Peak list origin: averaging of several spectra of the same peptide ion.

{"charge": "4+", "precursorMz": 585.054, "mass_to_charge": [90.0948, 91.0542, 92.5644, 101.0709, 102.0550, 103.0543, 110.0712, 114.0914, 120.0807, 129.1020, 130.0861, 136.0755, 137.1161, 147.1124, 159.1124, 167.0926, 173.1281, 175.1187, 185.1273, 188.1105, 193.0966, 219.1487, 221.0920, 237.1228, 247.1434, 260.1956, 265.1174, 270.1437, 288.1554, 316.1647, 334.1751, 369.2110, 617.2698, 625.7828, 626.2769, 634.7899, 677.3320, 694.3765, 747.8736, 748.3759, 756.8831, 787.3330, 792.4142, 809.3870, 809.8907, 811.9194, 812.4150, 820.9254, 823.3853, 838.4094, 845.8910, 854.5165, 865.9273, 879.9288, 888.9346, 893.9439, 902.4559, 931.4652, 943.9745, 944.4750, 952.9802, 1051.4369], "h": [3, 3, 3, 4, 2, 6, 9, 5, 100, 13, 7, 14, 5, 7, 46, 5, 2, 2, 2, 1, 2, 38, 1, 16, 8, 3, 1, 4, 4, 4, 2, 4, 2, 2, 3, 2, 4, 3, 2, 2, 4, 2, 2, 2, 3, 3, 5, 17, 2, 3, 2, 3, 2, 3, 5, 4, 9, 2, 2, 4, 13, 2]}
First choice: FVSVTYGANSGERDRTHSIIK
P(correct): 99%
Modifications: none; Theoretical neutral mass: 2336.1873 Da; Share of listed intensity explained: 68%; Bonds covered: 9 of 20; Organism: Escherichia coli; Order taken from the database: F1-V2, A8-D14, R15-I19
Interpreted peaks:
102.0550  imm. E
110.0712  imm. H
120.0807  imm. F
129.1020  y_1-H2O
130.0861  y_1-NH3
136.0755  imm. Y
147.1124  y_1
193.0966  internal YG-CO
219.1487  a_2
221.0920  internal YG
237.1228  internal TY-CO
247.1434  b_2
260.1956  y_2
265.1174  internal TY
270.1437  internal SVT-H2O
288.1554  internal SVT
316.1647  b_3-H2O
334.1751  b_3
748.3759  y_13-NH3^2+
792.4142  y_14^2+
811.9194  y_15-H2O^2+
812.4150  y_15-NH3^2+
820.9254  y_15^2+
854.5165  y_7
893.9439  y_16-NH3^2+
902.4559  y_16^2+
943.9745  y_17-H2O^2+
944.4750  y_17-NH3^2+
952.9802  y_17^2+

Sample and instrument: Organism of origin: Escherichia coli. Fragmentation was carried out by HCD.